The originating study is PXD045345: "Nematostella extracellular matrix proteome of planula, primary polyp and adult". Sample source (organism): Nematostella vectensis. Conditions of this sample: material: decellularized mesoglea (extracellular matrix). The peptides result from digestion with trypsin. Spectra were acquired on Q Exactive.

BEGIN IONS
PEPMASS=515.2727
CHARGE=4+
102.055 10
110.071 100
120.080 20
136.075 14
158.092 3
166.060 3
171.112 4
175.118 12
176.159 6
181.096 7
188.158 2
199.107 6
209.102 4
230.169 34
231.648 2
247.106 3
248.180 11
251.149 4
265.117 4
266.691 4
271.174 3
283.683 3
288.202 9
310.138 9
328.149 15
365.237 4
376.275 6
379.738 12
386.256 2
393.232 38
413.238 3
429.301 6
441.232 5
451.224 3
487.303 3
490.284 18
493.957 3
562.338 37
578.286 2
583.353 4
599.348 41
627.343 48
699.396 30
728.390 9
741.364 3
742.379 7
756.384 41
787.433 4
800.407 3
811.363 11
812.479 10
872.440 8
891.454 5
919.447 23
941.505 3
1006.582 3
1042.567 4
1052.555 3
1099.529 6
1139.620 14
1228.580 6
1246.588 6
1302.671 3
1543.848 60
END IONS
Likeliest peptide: [TMT6plex]-YPHEYPTELHAK[TMT6plex]D
Estimated confidence: 99%
Modifications: a TMT 6/10/11-plex tag on the N-terminus and a TMT 6/10/11-plex tag on K12
Elemental formula: C89[13C]8H142N20[15N]2O27
Calculated mass: 2057.0624 Da
Mass error: -0.3 ppm
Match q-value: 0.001
Source protein: 2-oxoisovalerate dehydrogenase subunit alpha (NEMVEDRAFT_v1g183894, A7RZV6)
Neutral mass: 2057.062 Da
Stretches of unproven order: T7-E8, A11-D13
Annotated peaks:
102.055	imm E
110.071	imm H
136.075	imm Y
171.112	PT-CO internal
181.096	PT-H2O internal
199.107	PT internal
209.102	HA internal
230.169	intact tag
251.149	LH internal
310.138	PTE-H2O internal
328.149	PTE internal
365.237	a1
393.232	b1
429.301	AK[TMT6plex] internal
441.232	PTEL internal
451.224	b5-H2O^2
490.284	b2
562.338	y3
599.348	a3
627.343	b3
699.396	y4
728.390	a4
756.384	b4
812.479	y5
891.454	a5
919.447	b5
1042.567	y7
1099.529	b7-H2O
1139.620	y8
1228.580	b8-H2O
1246.588	b8